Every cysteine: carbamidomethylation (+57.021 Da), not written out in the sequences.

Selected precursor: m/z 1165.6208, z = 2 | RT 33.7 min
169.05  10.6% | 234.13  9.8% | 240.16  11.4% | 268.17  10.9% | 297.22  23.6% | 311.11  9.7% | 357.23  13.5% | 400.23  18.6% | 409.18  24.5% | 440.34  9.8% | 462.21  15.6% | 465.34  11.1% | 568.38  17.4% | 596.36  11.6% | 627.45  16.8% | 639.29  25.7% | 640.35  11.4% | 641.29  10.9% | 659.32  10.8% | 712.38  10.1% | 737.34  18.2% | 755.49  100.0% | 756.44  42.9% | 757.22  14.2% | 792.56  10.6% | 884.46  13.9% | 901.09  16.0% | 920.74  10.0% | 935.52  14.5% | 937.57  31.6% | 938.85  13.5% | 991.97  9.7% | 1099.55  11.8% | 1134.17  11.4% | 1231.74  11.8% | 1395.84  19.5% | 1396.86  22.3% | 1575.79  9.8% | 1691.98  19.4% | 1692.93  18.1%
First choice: AKAEPAAPQAPAKSQEPPVDLSK
Assignment confidence: 0.90
Error: -0.3 ppm
Backbone bonds with an ion: 9 of 22
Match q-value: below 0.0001
From protein: Myosin light chain 6B (Myl6b, Q8CI43)
Protein's organism: Mus musculus
Residues the ladder does not order: A1-E4, P5-A6, P8-A10, P11-K13, S14-Q15, P17-V19, D20-L21, S22-K23
What each peak is:
y2: 234.13
b4: 400.23
y4: 462.21
b6: 568.38
b7: 639.29
y7: 755.49
y7 13C: 756.44
y8: 884.46
b10: 935.52
y10: 1099.55
b13: 1231.74
y13: 1395.84
b16: 1575.79
y16: 1691.98
y16 13C: 1692.93

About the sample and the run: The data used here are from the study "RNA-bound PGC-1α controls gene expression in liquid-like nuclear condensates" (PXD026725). In terms of species, the sample is from Mus musculus. Digestion was done with trypsin. Fragment masses are of low resolution, good to about 0.5 m/z.